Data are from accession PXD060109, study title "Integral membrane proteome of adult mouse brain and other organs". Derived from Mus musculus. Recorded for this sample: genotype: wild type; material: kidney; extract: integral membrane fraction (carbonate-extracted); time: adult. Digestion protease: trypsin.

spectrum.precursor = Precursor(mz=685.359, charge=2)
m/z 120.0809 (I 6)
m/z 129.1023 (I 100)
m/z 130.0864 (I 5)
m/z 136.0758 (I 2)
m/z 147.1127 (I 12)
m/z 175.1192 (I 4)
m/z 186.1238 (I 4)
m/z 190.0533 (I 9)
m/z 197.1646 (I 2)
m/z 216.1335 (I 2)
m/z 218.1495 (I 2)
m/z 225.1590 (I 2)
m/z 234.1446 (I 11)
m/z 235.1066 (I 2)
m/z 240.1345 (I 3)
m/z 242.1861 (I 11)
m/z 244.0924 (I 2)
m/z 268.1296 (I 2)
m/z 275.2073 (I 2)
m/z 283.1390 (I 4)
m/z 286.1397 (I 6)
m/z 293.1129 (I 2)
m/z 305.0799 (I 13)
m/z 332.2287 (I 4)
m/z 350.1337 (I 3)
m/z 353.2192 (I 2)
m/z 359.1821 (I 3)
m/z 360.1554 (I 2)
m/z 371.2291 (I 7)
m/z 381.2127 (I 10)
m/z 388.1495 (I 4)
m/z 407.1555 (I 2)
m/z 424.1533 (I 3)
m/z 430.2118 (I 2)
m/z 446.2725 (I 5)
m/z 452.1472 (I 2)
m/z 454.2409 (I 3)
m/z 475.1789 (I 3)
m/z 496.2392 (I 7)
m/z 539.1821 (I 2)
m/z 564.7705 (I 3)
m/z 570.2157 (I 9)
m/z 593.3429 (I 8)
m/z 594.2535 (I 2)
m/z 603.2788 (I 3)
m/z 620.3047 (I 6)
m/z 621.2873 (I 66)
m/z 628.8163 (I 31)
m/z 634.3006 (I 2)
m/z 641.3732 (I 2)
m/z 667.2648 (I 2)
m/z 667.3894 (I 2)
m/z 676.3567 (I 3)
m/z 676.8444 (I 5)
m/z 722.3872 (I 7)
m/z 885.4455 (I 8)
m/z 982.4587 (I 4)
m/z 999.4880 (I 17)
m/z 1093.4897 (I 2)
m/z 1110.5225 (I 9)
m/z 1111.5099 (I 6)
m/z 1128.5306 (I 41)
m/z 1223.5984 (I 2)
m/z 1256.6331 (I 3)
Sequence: IKENYEFNGKK - near certain, 99%
PTMs: none
Elemental formula: C62H96N16O19
Share of listed intensity explained: 62%
Bonds covered: 10 of 10
Protein: Long-chain fatty acid transport protein 2 (Slc27a2, O35488)
Taxon: Mus musculus
Measured neutral mass: 1368.703 Da
Order not shown by the fragments: none
Ions assigned:
- 120.0809: imm(F)
- 129.1023: y1-H2O
- 130.0864: y1-NH3
- 136.0758: imm(Y)
- 147.1127: y1
- 186.1238: internal GK
- 225.1590: b2-NH3
- 242.1861: b2
- 244.0924: internal EN
- 275.2073: y2
- 293.1129: internal YE
- 332.2287: y3
- 353.2192: b3-H2O
- 371.2291: b3
- 407.1555: internal ENY
- 446.2725: y4
- 564.7705: y9²⁺
- 593.3429: y5
- 620.3047: y10-NH3²⁺
- 628.8163: y10²⁺
- 676.3567: p-H2O²⁺
- 676.8444: p-NH3²⁺
- 722.3872: y6
- 885.4455: y7
- 982.4587: y8-NH3
- 999.4880: y8
- 1110.5225: y9-H2O
- 1111.5099: y9-NH3
- 1128.5306: y9
- 1223.5984: b10
- 1256.6331: y10